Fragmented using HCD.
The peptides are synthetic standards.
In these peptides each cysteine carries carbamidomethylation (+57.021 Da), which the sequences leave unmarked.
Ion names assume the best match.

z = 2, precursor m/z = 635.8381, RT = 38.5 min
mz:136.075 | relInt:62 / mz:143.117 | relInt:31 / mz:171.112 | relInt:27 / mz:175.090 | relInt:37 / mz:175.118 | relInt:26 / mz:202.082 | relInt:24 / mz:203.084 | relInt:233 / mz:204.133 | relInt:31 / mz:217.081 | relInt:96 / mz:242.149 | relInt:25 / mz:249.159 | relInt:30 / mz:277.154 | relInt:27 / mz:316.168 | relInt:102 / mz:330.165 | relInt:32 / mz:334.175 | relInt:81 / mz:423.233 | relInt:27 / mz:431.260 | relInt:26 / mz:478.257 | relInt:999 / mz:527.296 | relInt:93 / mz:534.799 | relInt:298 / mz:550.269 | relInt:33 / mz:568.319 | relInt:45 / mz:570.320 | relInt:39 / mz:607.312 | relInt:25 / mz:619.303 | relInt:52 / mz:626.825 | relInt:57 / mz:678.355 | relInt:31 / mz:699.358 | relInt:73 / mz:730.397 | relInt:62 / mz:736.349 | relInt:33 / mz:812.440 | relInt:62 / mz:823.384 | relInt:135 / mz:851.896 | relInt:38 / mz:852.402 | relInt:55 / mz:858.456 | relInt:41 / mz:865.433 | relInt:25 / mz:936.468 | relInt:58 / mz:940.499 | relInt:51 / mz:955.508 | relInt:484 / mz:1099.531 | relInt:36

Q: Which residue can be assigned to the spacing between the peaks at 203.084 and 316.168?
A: The separation is 113.084, consistent with leucine or isoleucine (L/I) at residue mass 113.084.

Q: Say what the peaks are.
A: y1 +R = 175.118, y3 +TF = 423.233, y6 +GHL = 730.397, y7 +Q = 858.456, y8 +P = 955.508, y8++ = 478.257, y9++ +L = 534.799, y10++ +A = 570.320, b2 +MA = 203.084, b3 +L = 316.168, a2 = 175.090

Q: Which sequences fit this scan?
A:
#1 MALPQGHLTFR | 99%

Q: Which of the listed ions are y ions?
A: y1, y3, y6, y7, y8, y9 and y10.

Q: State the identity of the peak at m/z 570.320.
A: It is y10++ at m/z 570.320: the last 10 residues (ALPQGHLTFR), charge 2+.